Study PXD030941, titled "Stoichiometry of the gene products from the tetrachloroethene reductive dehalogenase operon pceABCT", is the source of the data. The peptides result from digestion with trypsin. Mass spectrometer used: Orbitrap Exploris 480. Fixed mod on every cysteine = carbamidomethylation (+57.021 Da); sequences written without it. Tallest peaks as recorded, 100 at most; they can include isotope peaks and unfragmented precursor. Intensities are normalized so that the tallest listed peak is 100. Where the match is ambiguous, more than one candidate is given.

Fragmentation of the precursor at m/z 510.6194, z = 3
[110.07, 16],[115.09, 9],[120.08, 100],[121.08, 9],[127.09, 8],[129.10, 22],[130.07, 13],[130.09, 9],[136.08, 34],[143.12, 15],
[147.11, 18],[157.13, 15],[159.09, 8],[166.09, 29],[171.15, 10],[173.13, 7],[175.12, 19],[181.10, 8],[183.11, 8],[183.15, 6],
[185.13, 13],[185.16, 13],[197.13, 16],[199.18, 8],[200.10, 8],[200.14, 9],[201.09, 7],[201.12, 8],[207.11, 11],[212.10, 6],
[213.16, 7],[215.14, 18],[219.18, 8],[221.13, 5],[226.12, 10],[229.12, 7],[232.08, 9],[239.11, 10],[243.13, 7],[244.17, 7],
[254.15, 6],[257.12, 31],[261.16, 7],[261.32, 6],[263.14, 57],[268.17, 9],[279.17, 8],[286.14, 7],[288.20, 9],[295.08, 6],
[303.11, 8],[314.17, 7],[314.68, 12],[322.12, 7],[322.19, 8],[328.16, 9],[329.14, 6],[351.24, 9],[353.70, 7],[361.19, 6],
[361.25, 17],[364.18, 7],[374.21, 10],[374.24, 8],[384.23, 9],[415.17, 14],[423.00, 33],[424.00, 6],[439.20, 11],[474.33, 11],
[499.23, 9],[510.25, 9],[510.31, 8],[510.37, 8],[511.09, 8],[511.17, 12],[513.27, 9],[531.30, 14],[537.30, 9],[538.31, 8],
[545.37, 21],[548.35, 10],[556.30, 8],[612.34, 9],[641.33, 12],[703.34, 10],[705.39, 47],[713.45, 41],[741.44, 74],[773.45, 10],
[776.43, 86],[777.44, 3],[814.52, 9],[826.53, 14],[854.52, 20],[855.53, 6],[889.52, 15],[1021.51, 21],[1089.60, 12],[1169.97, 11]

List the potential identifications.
{"GAAGAIEAIACALTIK": "firm"}

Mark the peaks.
ion	m/z
y1-18	129.10
y1-17	130.09
y1	147.11
b3	200.10
b4-18	239.11
b4	257.12
internal ACA	303.11
internal AIE	314.17
b5	328.16
y3	361.25
y4	474.33
y5	545.37
b8	641.33
y6	705.39
y7	776.43
y7 M+1	777.44
y8	889.52
y10	1089.60

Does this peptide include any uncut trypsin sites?
No missed cleavages.

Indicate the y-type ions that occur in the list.
y1, y3, y4, y5, y6, y7, y8 and y10.